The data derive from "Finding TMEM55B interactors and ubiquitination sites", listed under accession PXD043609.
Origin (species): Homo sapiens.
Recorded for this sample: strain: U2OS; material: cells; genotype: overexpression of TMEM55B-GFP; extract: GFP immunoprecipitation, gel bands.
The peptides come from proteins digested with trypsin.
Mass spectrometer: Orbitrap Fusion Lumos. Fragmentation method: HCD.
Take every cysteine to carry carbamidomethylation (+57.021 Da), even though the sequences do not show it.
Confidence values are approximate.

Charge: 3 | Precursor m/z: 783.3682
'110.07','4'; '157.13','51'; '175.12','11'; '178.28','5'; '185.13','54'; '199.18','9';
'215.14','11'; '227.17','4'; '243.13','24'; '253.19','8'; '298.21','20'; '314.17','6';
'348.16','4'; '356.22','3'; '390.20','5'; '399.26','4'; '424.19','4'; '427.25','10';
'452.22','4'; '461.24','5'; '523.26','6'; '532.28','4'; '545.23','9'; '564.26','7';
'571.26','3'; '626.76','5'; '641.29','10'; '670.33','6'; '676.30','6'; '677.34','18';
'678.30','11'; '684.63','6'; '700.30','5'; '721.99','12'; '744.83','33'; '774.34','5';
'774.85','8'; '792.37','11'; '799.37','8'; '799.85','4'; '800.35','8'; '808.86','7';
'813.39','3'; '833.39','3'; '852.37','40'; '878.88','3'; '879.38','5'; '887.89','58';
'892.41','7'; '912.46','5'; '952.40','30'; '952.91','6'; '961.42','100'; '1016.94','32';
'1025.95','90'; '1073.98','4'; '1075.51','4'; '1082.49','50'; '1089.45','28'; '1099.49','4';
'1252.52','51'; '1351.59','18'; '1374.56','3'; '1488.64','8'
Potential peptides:
1. ALIEFASQHVYHCDLCTQR, confident, 99%
Modified residues: only the fixed ones | Chemical formula: C101H154N30O31S2 | Theoretical neutral mass: 2347.0838 Da | Precursor error: -0.4 ppm | Intensity explained: 88% | Backbone bonds with an ion: 15 of 18 | Taxon: Homo sapiens | Precursor neutral mass: 2347.083 Da | Order taken from the database: A1-L2, C16-Q18
Peak assignments: {"110.07": "imm(H)", "157.13": "a2", "175.12": "y1", "185.13": "b2", "199.18": "LI-CO internal", "215.14": "IE-CO internal", "227.17": "LI internal", "243.13": "IE internal", "298.21": "b3", "348.16": "EFA internal", "356.22": "LIE internal", "390.20": "IEF internal", "399.26": "a4", "424.19": "ASQH internal", "427.25": "b4", "452.22": "SQHV internal", "461.24": "IEFA internal", "545.23": "y8^2+", "564.26": "y4", "626.76": "y9^2+", "676.30": "y10^2+", "677.34": "y5", "721.99": "y17^3+", "744.83": "y11^2+", "792.37": "y6", "799.85": "y12-H2O^2+", "800.35": "y12-H2O^2+ isotope", "808.86": "y12^2+", "852.37": "y13^2+", "878.88": "y14-H2O^2+", "879.38": "y14-NH3^2+", "887.89": "y14^2+", "952.40": "y7", "952.91": "y15-NH3^2+", "961.42": "y15^2+", "1016.94": "y16-H2O^2+", "1025.95": "y16^2+", "1073.98": "y17-NH3^2+", "1082.49": "y17^2+", "1089.45": "y8", "1252.52": "y9", "1351.59": "y10", "1488.64": "y11"}